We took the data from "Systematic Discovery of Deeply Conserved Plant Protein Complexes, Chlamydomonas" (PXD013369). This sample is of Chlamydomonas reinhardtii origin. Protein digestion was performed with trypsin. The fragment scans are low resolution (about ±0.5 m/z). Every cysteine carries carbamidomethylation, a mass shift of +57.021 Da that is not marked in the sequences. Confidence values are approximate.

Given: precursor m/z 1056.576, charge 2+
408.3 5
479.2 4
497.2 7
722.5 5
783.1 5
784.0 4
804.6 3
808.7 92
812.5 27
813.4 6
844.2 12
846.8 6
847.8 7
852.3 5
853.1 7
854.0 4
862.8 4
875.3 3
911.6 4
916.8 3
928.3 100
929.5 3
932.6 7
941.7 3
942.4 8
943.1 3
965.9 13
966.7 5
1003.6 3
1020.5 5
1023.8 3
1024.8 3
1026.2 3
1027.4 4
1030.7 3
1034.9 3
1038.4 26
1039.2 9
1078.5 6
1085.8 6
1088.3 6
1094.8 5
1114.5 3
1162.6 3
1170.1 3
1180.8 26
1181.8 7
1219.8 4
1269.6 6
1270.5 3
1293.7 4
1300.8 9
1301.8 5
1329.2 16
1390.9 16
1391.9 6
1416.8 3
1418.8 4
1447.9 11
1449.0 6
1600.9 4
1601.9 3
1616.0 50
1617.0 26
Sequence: EQPAAPAGPLPTAVPAAVEAVR
Confidence: 90%
Other possibilities: n/a
Modified residues: none | Monoisotopic mass: 2111.1375 Da | Share of listed intensity explained: 65% | Cleavages seen: 8 of 21 | Protein: MI domain-containing protein (CHLRE_17g696250v5, A0A2K3CNL9) | Location: 132-153 | Taxon: Chlamydomonas reinhardtii | Precursor neutral mass: 2111.137 Da | Residues the ladder does not order: E1-Q2, P3-A4, P6-A7, P9-L10, P11-A13, P15-R22
Annotation: b4-H2O (408.3), b5 (497.2), b8 (722.5), y17^2 (808.7), y8 (812.5), y8 M+1 (813.4), y18^2 (844.2), y9 (911.6), y20^2 (928.3), b10 (932.6), y12 (1180.8), y12 M+1 (1181.8), b14 (1300.8), b14 M+1 (1301.8), y14 (1390.9), y14 M+1 (1391.9), y15 (1447.9), y15 M+1 (1449.0), y17 (1616.0), y17 M+1 (1617.0)